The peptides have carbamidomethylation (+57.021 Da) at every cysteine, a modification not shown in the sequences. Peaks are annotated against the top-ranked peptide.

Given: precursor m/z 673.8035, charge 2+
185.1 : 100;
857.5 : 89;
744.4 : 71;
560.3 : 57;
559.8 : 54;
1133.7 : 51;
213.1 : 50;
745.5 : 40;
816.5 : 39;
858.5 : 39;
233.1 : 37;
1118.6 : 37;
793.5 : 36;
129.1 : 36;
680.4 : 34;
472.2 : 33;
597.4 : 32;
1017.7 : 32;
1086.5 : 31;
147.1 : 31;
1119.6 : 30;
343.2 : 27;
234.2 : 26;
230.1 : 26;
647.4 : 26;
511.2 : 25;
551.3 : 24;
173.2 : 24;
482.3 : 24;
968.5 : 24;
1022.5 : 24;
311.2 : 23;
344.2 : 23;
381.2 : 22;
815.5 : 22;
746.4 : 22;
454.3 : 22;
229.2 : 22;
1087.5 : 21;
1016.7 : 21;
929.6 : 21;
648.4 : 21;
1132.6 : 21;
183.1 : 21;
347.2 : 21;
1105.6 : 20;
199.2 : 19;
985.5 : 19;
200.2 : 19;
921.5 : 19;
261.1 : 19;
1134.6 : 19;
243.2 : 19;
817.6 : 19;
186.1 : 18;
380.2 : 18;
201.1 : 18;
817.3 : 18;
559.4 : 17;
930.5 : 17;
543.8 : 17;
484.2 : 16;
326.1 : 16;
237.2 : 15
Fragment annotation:
y1	147.1
y2	234.2
y3	381.2
y4	482.3
y5	597.4
y6	744.4
y7	857.5
y8	985.5
y9	1086.5
y9++	543.8
b2	261.1
y1-H2O	129.1
y8-NH3	968.5
b2-H2O	243.2
b4-H2O	472.2
a2	233.1
y6 13C	745.5
y7 13C	858.5
y9 13C	1087.5
Top candidate: EMTQIM(ox)DTFSK
Probability: 99%
Modifications: oxidation on M6
Calculated monoisotopic mass: 1345.5894 Da
Mass error: +2.3 ppm
Share of listed intensity explained: 34%
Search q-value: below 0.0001
Taxon: Nitrosopumilus maritimus
Precursor neutral mass: 1345.592 Da

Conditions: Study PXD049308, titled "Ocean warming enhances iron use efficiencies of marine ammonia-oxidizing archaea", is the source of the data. The analysed material came from Nitrosopumilus maritimus SCM1. Protein digestion was performed with trypsin. Which instrument? Orbitrap Fusion. MS2 resolution: low (0.5 m/z tolerance).